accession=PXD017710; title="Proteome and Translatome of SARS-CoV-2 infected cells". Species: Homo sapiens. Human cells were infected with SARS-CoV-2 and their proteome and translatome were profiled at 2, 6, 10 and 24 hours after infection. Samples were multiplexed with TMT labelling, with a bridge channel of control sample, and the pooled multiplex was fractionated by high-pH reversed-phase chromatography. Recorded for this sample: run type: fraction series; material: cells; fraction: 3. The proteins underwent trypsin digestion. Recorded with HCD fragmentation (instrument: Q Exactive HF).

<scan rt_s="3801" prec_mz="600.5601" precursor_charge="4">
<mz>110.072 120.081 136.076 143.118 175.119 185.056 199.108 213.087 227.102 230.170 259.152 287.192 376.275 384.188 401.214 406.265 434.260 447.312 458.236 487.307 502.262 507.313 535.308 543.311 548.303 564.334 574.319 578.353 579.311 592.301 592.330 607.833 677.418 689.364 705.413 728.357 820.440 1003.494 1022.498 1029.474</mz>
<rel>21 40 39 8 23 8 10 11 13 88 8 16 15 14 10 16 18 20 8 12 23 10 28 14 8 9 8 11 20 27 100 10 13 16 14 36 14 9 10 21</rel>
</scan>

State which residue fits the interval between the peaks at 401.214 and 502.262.
The gap equals 101.048 and corresponds to threonine (T), which has a residue mass of 101.048.

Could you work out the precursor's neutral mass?
A neutral mass of 2398.211 Da follows from (m/z − 1.00728) × 4.

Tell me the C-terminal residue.
That is arginine (R).

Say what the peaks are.
y1 175.119, y3 401.214, y4 502.262, y6 728.357, y7 2+ 543.311, y8 2+ 607.833, y9 2+ 689.364, b1 287.192, b2 434.260, b3 535.308, b4 592.330, b5 705.413, b6 820.440, b8 1022.498, y3-NH3 384.188, b4-H2O 574.319, a2 406.265, a3 507.313, a4 564.334, a5 677.418, int TP 199.108, int PE 227.102, int EK[TMT6plex] 487.307, Imm-F 120.081, Imm-Y 136.076, cleaved tag 230.170

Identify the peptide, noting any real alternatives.
[TMT6plex]-GFTGIDSDYEK[TMT6plex]PETPER, probability 99%

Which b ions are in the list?
b1, b2, b3, b4, b5, b6 and b8.